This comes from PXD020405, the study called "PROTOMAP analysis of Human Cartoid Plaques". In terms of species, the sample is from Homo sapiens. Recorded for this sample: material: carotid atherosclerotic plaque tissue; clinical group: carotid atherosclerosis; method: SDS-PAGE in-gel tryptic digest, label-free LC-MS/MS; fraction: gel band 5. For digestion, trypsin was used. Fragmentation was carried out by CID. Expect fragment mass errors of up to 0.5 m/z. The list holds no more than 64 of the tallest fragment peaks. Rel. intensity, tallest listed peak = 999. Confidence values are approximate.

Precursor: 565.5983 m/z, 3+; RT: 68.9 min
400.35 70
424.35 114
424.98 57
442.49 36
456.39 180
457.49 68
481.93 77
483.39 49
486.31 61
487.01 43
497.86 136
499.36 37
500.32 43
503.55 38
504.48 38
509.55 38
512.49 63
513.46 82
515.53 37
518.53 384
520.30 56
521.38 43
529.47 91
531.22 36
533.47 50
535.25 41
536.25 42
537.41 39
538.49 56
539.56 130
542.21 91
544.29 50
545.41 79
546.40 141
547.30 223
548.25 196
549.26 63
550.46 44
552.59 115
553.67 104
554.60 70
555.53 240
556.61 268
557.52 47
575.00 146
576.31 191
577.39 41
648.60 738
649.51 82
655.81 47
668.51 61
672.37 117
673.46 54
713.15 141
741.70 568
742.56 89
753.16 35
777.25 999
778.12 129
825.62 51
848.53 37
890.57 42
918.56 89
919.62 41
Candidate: AAAGEFADDPC[+71.0371]SSVKR, 70%
Precursor neutral mass: 1693.773 Da
Annotation: 518.53 y14+++; 539.56 y9++; 542.21 y15+++; 547.30 b6; 575.00 y10++; 576.31 y5; 577.39 y5 isotope; 648.60 y11++; 713.15 y12++; 741.70 y13++; 777.25 y14++